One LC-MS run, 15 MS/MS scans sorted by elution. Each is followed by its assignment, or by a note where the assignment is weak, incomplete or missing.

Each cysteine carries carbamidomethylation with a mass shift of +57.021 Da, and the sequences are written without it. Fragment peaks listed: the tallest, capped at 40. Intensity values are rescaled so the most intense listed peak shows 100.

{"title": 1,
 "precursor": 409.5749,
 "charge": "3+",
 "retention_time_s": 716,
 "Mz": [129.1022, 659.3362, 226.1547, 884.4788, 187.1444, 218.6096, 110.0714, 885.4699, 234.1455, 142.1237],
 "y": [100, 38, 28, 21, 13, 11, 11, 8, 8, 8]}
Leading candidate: KPQQKEDILK
Probability correct: 60%
Not ruled out: something unlisted - 40%
Fragment assignments:
| m/z | ion |
|---|---|
| 129.1022 | y1-H2O |
| 187.1444 | y3++ |
| 226.1547 | b2 |

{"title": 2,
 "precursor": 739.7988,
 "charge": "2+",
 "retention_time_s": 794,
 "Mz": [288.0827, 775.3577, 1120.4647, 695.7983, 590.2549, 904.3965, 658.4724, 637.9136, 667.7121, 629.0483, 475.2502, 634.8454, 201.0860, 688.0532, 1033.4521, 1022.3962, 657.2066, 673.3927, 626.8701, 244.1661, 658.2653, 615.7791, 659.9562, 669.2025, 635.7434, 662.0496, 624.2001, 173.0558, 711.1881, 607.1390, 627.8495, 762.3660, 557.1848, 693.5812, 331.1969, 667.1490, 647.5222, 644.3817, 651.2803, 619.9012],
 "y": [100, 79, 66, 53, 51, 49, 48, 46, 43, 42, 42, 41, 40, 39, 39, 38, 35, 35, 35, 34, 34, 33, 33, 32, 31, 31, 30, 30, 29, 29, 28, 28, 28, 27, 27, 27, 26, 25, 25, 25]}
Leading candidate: unassigned

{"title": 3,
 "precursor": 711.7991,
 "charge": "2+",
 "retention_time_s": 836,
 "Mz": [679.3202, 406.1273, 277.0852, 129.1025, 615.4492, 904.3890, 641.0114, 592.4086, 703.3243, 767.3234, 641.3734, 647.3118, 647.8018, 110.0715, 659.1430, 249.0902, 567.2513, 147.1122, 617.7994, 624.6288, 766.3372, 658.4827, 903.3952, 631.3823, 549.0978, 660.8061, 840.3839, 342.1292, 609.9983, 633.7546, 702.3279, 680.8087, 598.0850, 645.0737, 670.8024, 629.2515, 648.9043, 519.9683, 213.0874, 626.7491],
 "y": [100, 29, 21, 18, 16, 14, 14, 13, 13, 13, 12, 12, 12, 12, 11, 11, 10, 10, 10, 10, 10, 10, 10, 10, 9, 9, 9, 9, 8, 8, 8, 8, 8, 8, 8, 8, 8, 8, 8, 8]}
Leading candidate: none found

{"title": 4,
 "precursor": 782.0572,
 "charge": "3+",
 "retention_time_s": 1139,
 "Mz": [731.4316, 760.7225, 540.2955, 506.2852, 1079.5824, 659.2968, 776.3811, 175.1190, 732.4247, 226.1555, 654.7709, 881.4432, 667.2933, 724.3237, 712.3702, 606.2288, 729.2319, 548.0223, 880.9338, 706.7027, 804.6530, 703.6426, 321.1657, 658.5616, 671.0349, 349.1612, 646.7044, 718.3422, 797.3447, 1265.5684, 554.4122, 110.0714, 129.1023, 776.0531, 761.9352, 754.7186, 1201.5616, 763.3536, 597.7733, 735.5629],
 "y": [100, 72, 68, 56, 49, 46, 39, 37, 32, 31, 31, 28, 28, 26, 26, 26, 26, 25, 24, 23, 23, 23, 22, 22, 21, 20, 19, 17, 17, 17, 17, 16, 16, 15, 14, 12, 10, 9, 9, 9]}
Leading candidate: M[+15.9949]PGGPKPGGGPGMGAPGGHPKPPHR
Probability correct: 85%
Not ruled out: something unlisted - 15%
Fragment assignments:
| m/z | ion |
|---|---|
| 110.0714 | Imm-H |
| 175.1190 | y1 |
| 349.1612 | int PGGH |
| 506.2852 | y4 |
| 540.2955 | y10++ |
| 597.7733 | b14++ |
| 731.4316 | y6 |
| 760.7225 | prec-CH4SO+++ |
| 776.0531 | prec-H2O+++ |
| 776.3811 | prec-NH3+++ |
| 880.9338 | y19++ |
| 881.4432 | y19++ 13C |
| 1079.5824 | y10 |
| 1265.5684 | b15 |

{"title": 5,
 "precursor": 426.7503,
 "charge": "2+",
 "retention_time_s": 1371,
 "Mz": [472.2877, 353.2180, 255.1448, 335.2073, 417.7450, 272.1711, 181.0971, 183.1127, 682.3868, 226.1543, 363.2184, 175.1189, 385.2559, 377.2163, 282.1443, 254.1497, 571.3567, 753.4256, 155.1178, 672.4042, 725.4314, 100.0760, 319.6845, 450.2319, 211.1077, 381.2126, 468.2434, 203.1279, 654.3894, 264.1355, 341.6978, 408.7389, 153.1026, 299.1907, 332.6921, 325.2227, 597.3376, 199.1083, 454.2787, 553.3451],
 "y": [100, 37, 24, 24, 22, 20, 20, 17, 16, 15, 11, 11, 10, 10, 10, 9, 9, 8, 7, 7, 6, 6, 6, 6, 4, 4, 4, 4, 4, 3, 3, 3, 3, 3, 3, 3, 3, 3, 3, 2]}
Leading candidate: VPSPPTVR
Probability correct: 40%
Not ruled out: something unlisted - 60%
Fragment assignments:
| m/z | ion |
|---|---|
| 175.1189 | y1 |
| 264.1355 | int PSP-H2O |
| 282.1443 | int PSP |
| 319.6845 | y6-H2O++ |
| 353.2180 | a4 |
| 377.2163 | y7++ |
| 381.2126 | b4 |
| 417.7450 | prec-H2O++ |
| 454.2787 | y4-H2O |
| 472.2877 | y4 |
| 753.4256 | y7 |

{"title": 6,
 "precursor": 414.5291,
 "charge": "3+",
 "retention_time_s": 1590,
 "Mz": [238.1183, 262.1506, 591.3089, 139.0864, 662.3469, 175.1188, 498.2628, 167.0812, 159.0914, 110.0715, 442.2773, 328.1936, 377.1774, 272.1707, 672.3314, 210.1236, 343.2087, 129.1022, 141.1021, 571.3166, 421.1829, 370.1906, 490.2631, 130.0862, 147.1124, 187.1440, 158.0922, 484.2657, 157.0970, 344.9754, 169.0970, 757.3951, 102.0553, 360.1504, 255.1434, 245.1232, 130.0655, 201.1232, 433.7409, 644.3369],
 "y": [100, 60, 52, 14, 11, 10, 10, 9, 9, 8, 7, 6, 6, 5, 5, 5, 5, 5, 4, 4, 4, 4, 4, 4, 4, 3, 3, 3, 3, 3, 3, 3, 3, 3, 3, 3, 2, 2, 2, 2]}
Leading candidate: M[+15.9949]AEHWEVAPR
Probability correct: 99%
Fragment assignments:
| m/z | ion |
|---|---|
| 102.0553 | Imm-E |
| 110.0715 | Imm-H |
| 158.0922 | y1-NH3 |
| 159.0914 | Imm-W |
| 175.1188 | y1 |
| 255.1434 | y2-NH3 |
| 272.1707 | y2 |
| 343.2087 | y3 |
| 421.1829 | b4-CH4SO |
| 442.2773 | y4 |
| 571.3166 | y5 |
| 757.3951 | y6 |

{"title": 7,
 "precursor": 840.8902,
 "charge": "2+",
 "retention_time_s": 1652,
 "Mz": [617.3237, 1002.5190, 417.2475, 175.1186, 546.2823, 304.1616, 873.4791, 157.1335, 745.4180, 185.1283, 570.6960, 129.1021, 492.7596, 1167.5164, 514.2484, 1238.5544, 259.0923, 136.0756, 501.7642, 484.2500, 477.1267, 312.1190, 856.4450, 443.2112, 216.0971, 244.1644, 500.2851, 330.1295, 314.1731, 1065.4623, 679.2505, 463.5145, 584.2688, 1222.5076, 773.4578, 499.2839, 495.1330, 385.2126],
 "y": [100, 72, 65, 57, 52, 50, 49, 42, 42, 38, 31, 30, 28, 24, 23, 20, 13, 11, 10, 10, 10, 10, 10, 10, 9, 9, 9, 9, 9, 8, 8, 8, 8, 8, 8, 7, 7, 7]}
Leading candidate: unknown

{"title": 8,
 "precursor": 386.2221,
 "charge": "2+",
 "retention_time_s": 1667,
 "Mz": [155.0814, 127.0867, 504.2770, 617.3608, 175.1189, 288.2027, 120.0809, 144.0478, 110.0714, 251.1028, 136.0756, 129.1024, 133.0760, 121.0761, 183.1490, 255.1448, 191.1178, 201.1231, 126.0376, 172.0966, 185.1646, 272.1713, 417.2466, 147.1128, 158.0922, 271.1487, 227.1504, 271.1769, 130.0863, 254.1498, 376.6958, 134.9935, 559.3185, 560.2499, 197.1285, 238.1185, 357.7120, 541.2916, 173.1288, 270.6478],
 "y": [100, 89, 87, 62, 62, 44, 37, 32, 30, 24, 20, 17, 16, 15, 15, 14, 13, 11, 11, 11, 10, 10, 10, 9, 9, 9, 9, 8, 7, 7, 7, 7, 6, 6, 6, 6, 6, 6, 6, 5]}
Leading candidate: GPISELR
Probability correct: 95%
Fragment assignments:
| m/z | ion |
|---|---|
| 127.0867 | a2 |
| 155.0814 | b2 |
| 158.0922 | y1-NH3 |
| 173.1288 | int IS-CO |
| 175.1189 | y1 |
| 201.1231 | int IS |
| 271.1769 | y2-NH3 |
| 288.2027 | y2 |
| 357.7120 | y6++ |
| 417.2466 | y3 |
| 504.2770 | y4 |
| 617.3608 | y5 |

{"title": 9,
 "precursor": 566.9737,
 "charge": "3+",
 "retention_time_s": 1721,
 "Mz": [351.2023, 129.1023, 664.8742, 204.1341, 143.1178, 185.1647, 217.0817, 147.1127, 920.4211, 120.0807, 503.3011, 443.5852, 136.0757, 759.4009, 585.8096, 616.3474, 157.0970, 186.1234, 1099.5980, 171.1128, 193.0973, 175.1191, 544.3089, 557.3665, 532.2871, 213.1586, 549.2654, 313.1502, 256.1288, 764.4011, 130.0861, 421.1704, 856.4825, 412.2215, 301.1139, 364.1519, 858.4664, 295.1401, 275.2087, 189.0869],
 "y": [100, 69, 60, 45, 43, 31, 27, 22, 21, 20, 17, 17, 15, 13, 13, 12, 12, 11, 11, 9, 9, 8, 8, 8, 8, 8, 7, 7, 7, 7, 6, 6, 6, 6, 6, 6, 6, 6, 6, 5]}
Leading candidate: GVSSVVGPSAVGASPGDKK
Probability correct: 90%
Fragment assignments:
| m/z | ion |
|---|---|
| 129.1023 | a2 |
| 130.0861 | y1-NH3 |
| 147.1127 | y1 |
| 157.0970 | b2 |
| 256.1288 | int PSA |
| 275.2087 | y2 |
| 313.1502 | b4-H2O |
| 412.2215 | b5-H2O |
| 544.3089 | y5 |
| 585.8096 | y13++ |
| 759.4009 | y8 |
| 858.4664 | y9 |

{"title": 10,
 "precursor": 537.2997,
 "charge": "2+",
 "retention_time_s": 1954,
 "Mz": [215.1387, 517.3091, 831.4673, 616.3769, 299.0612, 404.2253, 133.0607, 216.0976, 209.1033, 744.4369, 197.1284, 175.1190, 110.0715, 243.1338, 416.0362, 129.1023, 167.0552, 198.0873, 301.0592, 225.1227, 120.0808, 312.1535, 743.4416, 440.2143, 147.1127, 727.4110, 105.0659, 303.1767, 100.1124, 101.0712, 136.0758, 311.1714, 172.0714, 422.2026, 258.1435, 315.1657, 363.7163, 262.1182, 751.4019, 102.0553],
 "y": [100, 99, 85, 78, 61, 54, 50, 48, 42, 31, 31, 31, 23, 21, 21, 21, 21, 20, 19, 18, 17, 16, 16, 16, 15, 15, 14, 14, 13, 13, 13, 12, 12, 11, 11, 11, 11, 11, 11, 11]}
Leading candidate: ELSQVLTQR
Probability correct: 99%
Fragment assignments:
| m/z | ion |
|---|---|
| 101.0712 | Imm-Q |
| 102.0553 | a1 |
| 175.1190 | y1 |
| 198.0873 | int SQ-H2O |
| 215.1387 | a2 |
| 216.0976 | int SQ |
| 225.1227 | b2-H2O |
| 243.1338 | b2 |
| 303.1767 | y2 |
| 312.1535 | b3-H2O |
| 315.1657 | int SQV |
| 363.7163 | y6-H2O++ |
| 404.2253 | y3 |
| 440.2143 | b4-H2O |
| 517.3091 | y4 |
| 616.3769 | y5 |
| 727.4110 | y6-NH3 |
| 744.4369 | y6 |
| 831.4673 | y7 |

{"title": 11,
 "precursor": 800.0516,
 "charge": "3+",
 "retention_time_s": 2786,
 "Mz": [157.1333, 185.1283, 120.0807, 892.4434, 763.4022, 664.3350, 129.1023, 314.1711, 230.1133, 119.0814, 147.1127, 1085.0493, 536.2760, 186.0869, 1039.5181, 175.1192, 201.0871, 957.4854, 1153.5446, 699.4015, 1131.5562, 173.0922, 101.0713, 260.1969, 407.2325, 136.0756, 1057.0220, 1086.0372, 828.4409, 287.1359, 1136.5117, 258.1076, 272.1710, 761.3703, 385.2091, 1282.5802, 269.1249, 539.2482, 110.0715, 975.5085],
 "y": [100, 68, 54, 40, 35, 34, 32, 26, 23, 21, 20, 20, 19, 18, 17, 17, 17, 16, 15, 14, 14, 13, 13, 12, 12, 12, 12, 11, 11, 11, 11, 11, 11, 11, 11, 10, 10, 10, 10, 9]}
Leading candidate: AIEASSTVGQTAENFEVQEM[+15.9949]LK
Probability correct: 99%
Fragment assignments:
| m/z | ion |
|---|---|
| 101.0713 | Imm-Q |
| 120.0807 | Imm-F |
| 129.1023 | y1-H2O |
| 147.1127 | y1 |
| 157.1333 | a2 |
| 173.0922 | int TA |
| 185.1283 | b2 |
| 186.0869 | int GQ |
| 201.0871 | int EA |
| 230.1133 | int QT |
| 258.1076 | int QE |
| 260.1969 | y2 |
| 269.1249 | int GQT-H2O |
| 287.1359 | int GQT |
| 314.1711 | b3 |
| 385.2091 | b4 |
| 407.2325 | y3 |
| 536.2760 | y4 |
| 664.3350 | y5 |
| 699.4015 | y6-CH4SO |
| 763.4022 | y6 |
| 828.4409 | y7-CH4SO |
| 892.4434 | y7 |
| 975.5085 | y8-CH4SO |
| 1039.5181 | y8 |

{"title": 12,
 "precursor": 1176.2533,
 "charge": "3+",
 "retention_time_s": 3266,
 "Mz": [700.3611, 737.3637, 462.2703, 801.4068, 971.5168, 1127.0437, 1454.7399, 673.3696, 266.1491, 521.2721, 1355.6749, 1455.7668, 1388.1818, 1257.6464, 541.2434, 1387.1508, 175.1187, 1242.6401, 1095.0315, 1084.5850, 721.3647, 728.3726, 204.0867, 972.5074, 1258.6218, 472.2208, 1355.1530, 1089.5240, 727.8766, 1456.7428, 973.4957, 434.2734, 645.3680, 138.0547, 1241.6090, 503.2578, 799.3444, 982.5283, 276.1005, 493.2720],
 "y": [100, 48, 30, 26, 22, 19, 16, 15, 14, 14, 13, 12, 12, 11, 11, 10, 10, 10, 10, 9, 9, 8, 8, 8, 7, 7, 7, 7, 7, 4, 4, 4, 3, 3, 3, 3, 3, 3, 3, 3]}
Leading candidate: none found

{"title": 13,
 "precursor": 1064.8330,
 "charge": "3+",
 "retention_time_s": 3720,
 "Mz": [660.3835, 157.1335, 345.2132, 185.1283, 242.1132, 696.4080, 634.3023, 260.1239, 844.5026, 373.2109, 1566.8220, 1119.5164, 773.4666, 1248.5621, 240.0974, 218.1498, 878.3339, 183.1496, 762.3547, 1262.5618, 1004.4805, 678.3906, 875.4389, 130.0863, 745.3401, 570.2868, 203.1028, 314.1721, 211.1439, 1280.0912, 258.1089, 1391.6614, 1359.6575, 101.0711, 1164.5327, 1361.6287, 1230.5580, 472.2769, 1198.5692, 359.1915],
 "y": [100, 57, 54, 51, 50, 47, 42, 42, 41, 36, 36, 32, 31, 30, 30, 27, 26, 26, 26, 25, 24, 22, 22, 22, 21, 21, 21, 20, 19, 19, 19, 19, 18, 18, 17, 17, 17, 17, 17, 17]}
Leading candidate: ALEQQVEEM[+15.9949]RTQLEELEDELQATEDAK as its M+1 isotope
Probability correct: 90%
Fragment assignments:
| m/z | ion |
|---|---|
| 101.0711 | Imm-Q |
| 130.0863 | y1-NH3 |
| 157.1335 | a2 |
| 185.1283 | b2 |
| 218.1498 | y2 |
| 314.1721 | b3 |
| 570.2868 | b5 |
| 634.3023 | y6 |
| 745.3401 | y7-NH3 |
| 762.3547 | y7 |
| 875.4389 | y8 |
| 1004.4805 | y9 |
| 1119.5164 | y10 |
| 1230.5580 | b10 |
| 1248.5621 | y11 |
| 1361.6287 | y12 |

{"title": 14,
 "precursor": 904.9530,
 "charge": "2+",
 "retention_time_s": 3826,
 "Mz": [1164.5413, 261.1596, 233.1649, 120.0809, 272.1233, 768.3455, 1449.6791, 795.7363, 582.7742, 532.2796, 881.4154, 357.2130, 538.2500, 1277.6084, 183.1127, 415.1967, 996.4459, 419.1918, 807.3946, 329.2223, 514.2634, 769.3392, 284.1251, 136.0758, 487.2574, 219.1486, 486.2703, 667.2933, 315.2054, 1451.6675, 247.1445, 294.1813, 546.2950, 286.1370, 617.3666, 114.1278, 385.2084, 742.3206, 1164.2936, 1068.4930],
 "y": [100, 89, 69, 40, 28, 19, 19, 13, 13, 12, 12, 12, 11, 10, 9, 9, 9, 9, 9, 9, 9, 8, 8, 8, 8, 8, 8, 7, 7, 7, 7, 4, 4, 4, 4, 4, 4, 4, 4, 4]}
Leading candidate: LFVGNLPADITEDEFK as its M+1 isotope
Probability correct: 90%
Fragment assignments:
| m/z | ion |
|---|---|
| 120.0809 | Imm-F |
| 219.1486 | int FV-CO |
| 233.1649 | a2 |
| 247.1445 | int FV |
| 261.1596 | b2 |
| 284.1251 | int PAD |
| 294.1813 | y2 |
| 514.2634 | b5-NH3 |
| 538.2500 | y4 |
| 582.7742 | y10++ |
| 667.2933 | y5 |
| 768.3455 | y6 |
| 996.4459 | y8 |
| 1164.5413 | y10 |

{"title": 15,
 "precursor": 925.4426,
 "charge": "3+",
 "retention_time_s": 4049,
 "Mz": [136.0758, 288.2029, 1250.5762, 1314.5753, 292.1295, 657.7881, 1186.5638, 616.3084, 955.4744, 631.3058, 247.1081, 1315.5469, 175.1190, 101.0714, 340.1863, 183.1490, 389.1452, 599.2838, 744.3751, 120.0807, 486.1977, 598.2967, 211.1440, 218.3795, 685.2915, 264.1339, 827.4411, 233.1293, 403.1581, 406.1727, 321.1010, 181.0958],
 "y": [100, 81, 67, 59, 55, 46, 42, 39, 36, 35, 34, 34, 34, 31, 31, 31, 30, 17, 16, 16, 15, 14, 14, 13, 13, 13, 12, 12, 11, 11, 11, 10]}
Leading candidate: QYNPLPIEYQLTPYEM[+15.9949]LM[+15.9949]DDIR
Probability correct: 90%
Fragment assignments:
| m/z | ion |
|---|---|
| 101.0714 | a1 |
| 136.0758 | Imm-Y |
| 175.1190 | y1 |
| 183.1490 | int PL-CO |
| 211.1440 | int PL |
| 264.1339 | a2 |
| 288.2029 | y2 |
| 292.1295 | b2 |
| 340.1863 | int PIE |
| 389.1452 | b3-NH3 |
| 406.1727 | b3 |
| 486.1977 | b4-NH3 |
| 598.2967 | b5-H2O |
| 599.2838 | b5-NH3 |
| 616.3084 | b5 |
| 631.3058 | int PIEYQ |
| 657.7881 | y10++ |
| 1250.5762 | y10-CH4SO |
| 1314.5753 | y10 |

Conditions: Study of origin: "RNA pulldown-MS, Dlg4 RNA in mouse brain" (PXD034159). Sampled organism(s): Mus musculus. Conditions of this sample: material: brain lysate; extract: RNA pulldown eluate (biotin elution). The enzyme used for digestion was trypsin. For these measurements the instrument was Q Exactive HF.